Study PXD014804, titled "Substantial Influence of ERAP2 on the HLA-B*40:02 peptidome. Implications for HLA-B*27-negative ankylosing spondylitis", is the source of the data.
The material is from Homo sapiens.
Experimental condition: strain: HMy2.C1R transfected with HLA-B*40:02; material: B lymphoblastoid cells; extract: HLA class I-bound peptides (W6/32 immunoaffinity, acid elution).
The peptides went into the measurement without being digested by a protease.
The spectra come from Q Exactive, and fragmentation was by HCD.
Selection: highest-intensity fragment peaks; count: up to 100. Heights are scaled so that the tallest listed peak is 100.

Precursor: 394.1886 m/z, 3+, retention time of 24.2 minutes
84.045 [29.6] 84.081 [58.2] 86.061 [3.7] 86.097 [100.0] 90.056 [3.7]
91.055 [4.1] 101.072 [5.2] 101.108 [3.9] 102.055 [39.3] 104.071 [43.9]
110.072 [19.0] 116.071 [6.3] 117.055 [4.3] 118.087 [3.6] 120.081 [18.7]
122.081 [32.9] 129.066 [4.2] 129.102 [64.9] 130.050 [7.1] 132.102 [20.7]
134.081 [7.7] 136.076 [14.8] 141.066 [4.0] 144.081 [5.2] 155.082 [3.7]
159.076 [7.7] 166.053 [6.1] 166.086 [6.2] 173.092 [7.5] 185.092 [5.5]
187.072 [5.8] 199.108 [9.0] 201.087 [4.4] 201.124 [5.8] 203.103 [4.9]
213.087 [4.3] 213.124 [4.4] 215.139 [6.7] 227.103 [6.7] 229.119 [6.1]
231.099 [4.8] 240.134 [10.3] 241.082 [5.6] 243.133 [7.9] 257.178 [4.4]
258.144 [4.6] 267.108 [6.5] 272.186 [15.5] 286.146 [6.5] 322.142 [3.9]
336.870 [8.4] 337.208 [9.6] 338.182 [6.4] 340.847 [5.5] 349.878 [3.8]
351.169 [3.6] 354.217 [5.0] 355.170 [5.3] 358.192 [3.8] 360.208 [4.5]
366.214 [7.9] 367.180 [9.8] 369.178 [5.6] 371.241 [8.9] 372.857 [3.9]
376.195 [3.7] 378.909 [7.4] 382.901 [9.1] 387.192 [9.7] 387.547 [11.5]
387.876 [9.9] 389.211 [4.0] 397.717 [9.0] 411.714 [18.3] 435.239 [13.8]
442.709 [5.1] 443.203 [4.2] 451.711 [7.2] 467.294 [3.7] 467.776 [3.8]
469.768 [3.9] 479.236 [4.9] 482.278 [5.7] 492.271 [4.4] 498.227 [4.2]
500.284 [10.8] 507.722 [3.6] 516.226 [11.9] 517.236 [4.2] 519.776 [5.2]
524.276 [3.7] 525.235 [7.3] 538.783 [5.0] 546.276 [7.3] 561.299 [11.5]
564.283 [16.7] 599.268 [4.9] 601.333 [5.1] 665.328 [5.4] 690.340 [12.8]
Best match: KEEETERM[+15.9949]L
ID confidence: 0.99
Next best: nothing close
Modified residues: oxidation on M8; Molecular formula: C47H81N13O20S; Calculated mass: 1179.5442 Da; Precursor mass error: -0.2 ppm; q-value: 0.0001; From protein: Exosome complex exonuclease RRP44 (DIS3, Q9Y2L1); Measured neutral mass: 1179.544 Da
Annotated peaks: 84.045 (immonium E-H2O), 84.081 (immonium K-NH3), 86.097 (immonium L/I), 101.108 (a1), 102.055 (immonium E), 132.102 (y1), 185.092 (b3-H2O(2+)), 215.139 (y2-CH4SO), 240.134 (b2-H2O), 258.144 (b2), 369.178 (b3-H2O), 371.241 (y3-CH4SO), 372.857 (precursor-CH4SO(3+)), 387.192 (b3), 435.239 (y3), 442.709 (b7-H2O(2+)), 443.203 (b7-NH3(2+)), 451.711 (b7(2+)), 498.227 (b4-H2O), 500.284 (y4-CH4SO), 516.226 (b4), 525.235 (b8(2+)), 546.276 (y4-H2O), 564.283 (y4), 599.268 (b5-H2O), 601.333 (y5-CH4SO), 665.328 (y5)